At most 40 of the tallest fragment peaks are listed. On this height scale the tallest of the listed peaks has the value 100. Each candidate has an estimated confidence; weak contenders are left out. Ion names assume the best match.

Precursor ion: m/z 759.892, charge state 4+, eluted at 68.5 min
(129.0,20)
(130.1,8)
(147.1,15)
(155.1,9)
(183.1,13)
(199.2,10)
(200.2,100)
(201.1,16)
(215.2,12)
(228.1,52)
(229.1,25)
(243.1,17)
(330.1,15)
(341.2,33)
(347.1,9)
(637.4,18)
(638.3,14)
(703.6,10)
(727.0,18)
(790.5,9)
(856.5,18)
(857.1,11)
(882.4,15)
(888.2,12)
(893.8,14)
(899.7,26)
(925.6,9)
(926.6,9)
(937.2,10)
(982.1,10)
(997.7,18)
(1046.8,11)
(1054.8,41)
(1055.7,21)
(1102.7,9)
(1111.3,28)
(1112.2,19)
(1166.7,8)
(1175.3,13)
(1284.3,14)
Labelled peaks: 129.0 [y1-H2O]; 147.1 [y1]; 200.2 [a2]; 228.1 [b2]; 341.2 [b3]; 703.6 [y19+++]; 856.5 [y23+++]; 899.7 [y24+++]; 925.6 [y16++]; 937.2 [y25+++]; 997.7 [y18++]; 1054.8 [y19++]; 1111.3 [y20++]; 1175.3 [y21++]; 1284.3 [y23++]
Top hit: NLIESMQINGSVLKN(deam)GSLTNHFSFEKK - about even; NLIESMQINGSVLKNGSLTN(deam)HFSFEKK - less likely; NLIESMQIN(deam)GSVLKNGSLTNHFSFEKK - less likely

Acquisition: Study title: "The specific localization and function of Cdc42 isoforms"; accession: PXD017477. The sample analysed here came from Homo sapiens. Experimental condition: strain: HEK; material: cell lysate; extract: GFP-Trap immunoprecipitation, on-bead trypsin/LysC digest; time: 2 days after transfection. The enzyme used for digestion was trypsin. MS/MS on Orbitrap Fusion, fragmentation by HCD. Fragments were measured at unit resolution, so match them within 0.5 m/z.